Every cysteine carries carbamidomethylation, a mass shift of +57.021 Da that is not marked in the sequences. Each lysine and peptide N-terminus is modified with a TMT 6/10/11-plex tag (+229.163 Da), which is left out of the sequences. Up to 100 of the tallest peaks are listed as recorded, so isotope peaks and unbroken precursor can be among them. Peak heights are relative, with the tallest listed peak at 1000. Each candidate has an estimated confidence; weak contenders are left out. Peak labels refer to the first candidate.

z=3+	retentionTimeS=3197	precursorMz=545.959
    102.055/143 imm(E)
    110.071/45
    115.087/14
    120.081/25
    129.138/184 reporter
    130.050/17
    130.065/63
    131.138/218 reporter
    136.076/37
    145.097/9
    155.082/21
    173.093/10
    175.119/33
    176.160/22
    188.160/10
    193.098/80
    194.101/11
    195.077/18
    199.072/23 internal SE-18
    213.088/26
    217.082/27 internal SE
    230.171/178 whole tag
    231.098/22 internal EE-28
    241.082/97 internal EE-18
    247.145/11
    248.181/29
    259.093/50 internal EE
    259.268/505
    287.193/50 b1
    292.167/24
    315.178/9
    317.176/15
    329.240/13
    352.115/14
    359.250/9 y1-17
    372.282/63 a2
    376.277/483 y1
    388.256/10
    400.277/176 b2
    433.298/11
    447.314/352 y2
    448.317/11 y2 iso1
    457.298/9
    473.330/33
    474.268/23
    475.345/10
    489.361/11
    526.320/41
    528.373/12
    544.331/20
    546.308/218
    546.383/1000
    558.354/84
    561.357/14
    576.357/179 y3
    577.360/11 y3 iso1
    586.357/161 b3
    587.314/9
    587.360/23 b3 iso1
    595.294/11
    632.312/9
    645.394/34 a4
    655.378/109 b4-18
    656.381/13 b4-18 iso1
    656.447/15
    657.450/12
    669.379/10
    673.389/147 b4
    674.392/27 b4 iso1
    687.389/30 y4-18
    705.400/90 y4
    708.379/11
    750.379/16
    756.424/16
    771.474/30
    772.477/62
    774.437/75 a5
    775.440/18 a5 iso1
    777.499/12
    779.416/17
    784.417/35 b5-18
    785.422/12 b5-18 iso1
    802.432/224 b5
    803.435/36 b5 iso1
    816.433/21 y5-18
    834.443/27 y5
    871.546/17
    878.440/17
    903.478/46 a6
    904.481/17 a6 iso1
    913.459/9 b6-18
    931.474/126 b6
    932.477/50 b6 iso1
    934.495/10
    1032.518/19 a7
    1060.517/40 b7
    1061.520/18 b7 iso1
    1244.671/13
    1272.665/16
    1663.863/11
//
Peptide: GLWSEEEEAK (0.99)
Modified residues: only the fixed ones
Calculated mass: 1634.8557 Da
Backbone bonds with an ion: 9 of 9
Protein match: Pyruvate dehydrogenase E1 component subunit alpha (pdhA, P21881)
Protein positions: 310-319
Organism: Bacillus subtilis
Measured neutral mass: 1634.855 Da
Residues the ladder does not order: none

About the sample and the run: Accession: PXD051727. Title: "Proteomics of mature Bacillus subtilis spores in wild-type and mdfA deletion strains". The analysed material came from Bacillus subtilis PY79. Sample details: strain: PY79; material: mature spores; extract: high pH reversed-phase peptide fraction; fraction: 2. The proteins had been digested by trypsin. Analysis was carried out on Orbitrap Fusion.